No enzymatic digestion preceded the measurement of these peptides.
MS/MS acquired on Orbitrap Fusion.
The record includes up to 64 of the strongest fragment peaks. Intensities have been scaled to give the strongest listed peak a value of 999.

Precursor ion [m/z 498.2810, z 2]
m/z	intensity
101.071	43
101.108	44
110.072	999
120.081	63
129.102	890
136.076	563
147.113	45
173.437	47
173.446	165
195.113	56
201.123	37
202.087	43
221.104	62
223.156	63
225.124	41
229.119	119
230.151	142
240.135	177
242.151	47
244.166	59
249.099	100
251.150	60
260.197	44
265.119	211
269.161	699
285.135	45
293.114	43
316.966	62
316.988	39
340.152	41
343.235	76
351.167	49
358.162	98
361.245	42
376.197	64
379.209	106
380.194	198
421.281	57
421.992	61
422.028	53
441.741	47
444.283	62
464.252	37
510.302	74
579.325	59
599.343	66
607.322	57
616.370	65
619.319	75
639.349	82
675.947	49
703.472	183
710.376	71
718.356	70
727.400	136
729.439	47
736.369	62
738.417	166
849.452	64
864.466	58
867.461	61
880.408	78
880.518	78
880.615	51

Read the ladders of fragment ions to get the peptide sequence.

A neutral mass of 994.547 Da follows from the precursor at m/z 498.2810 with charge 2+.

y series, read from the C-terminus, beginning at water plus a proton (19.018):
y2 269.161: +250.143 = a gap consistent with H + L/I
y4 510.302: +241.141 = a gap consistent with L/I + Q
y5 639.349: +129.047 = E
y6 738.417: +99.068 = V
y7 867.461: +129.044 = E
Between the last y ion and the whole peptide (MH+): 128.09 = K

Reading the b ions from the N-terminus, with a proton (1.007) as the start:
b 599.343: +598.336 = a stretch of undetermined residues
b 727.400: +128.057 = Q
b 864.466: +137.066 = H
From the final b ion to the whole peptide (MH+ minus water): 113.08 = L/I

b 599.343 plus y 510.302 differs from the neutral mass plus two protons by 113.08 = L/I

Matched to KEVELQHI, 994.545 Da calc. The mass differences alone cannot distinguish L from I.

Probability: 99%
Peak identities: H immonium = 110.072; y(2) = 269.161; y(3)-NH3 = 380.194; b(2)-H2O = 240.135; y(6) = 738.417; a(2) = 230.151; b(6) = 727.400; y(3)-H2O = 379.209; int EVE = 358.162; y(5) = 639.349; y(4) = 510.302; b(6)-NH3 = 710.376; b(5) = 599.343; y(7)-H2O = 849.452; y(7) = 867.461; y(2)-H2O = 251.150; b(7) = 864.466; a(1) = 101.108; Q immonium = 101.071; int EVE-H2O = 340.152